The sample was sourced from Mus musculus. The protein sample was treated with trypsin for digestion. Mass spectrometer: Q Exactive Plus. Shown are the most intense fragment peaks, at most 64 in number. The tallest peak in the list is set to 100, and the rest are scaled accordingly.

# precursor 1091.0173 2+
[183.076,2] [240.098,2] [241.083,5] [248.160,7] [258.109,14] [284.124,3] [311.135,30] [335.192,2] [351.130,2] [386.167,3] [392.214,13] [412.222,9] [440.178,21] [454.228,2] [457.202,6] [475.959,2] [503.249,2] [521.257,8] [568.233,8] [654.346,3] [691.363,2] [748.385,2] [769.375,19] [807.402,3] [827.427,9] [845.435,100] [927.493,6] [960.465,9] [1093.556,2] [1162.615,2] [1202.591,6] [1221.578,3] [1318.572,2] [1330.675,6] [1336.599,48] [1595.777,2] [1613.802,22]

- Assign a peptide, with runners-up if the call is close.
  - (-17.03)-QAQEQPGEKLEDPGGLEGSTK: confident, 99%

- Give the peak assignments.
  248.160: y2
335.192: y3
392.214: y4
521.257: y5
691.363: y7
748.385: y8
845.435: y9
960.465: y10
1202.591: y12
1330.675: y13
1613.802: y16
807.402: y16++
183.076: b2
311.135: b3
440.178: b4
568.233: b5
1221.578: b11
1336.599: b12
503.249: y5-H2O
827.427: y9-H2O
1595.777: y16-H2O
240.098: int. QE-H2O
258.109: int. QE
284.124: int. PGE
386.167: int. QEQ
412.222: int. PGEK
454.228: int. PGGLE
457.202: int. AQEQ
654.346: int. PGEKLE

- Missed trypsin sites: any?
  Missed sites: 1, after K9.